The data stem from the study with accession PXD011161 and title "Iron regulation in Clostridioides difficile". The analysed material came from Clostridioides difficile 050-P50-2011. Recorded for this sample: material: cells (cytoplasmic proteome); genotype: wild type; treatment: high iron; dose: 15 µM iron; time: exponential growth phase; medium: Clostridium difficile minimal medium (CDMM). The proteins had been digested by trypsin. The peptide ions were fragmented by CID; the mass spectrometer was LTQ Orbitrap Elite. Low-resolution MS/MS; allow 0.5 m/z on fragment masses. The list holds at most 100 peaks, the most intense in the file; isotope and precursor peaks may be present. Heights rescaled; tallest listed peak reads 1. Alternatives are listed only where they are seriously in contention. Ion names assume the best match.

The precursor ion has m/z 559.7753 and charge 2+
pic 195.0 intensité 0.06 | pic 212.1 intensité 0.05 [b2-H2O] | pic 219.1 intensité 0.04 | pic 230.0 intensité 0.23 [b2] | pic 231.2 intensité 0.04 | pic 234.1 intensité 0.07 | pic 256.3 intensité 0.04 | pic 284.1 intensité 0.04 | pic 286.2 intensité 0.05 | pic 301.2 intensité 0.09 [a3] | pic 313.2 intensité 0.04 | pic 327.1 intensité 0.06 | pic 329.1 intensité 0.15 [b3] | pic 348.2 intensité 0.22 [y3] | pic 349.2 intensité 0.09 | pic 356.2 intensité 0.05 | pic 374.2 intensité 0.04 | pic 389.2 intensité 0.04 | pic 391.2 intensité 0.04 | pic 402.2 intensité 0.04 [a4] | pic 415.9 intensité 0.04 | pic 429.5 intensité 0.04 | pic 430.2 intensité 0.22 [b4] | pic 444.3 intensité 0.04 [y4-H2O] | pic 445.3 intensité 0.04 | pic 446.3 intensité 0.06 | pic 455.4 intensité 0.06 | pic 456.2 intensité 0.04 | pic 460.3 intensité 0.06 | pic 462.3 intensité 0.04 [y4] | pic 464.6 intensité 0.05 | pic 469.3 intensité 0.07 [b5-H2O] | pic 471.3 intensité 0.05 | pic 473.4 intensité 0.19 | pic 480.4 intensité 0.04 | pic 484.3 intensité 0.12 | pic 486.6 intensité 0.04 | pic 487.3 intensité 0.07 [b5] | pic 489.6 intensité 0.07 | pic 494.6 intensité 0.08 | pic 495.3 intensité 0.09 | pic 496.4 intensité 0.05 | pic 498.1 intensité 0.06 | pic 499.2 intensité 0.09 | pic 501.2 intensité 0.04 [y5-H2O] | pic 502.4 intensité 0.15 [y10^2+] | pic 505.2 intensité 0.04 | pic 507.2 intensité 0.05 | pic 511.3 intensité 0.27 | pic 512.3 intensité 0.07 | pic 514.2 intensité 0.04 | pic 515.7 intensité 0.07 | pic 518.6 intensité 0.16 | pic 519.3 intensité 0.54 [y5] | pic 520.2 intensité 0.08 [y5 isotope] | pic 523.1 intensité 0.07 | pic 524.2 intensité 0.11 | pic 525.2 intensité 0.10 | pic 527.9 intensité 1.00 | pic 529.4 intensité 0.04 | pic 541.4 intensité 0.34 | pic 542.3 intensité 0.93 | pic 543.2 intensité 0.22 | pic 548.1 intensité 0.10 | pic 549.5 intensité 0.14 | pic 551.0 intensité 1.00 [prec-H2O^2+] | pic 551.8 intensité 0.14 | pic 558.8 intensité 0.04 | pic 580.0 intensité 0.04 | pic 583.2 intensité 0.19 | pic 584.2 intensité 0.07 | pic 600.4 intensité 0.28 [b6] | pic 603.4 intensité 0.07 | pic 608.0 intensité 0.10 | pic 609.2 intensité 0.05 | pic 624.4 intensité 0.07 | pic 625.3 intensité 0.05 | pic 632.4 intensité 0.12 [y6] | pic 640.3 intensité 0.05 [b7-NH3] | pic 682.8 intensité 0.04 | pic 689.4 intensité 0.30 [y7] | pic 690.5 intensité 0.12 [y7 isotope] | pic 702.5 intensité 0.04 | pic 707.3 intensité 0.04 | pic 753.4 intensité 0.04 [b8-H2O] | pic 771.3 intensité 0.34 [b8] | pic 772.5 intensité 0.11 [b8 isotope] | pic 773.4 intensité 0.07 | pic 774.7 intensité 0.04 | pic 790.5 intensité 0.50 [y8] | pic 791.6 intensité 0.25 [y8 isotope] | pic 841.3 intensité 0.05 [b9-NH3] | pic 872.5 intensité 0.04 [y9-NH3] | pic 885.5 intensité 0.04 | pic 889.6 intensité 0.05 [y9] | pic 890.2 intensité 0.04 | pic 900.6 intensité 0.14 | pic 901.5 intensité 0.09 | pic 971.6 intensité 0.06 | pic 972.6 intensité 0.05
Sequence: DNVTGIGNSNK
Probability correct: 99%
Modified residues: none
Monoisotopic mass: 1117.5364 Da
Error: -0.3 ppm
Explained intensity: 42%
Backbone bonds with an ion: 8 of 10
Measured neutral mass: 1117.536 Da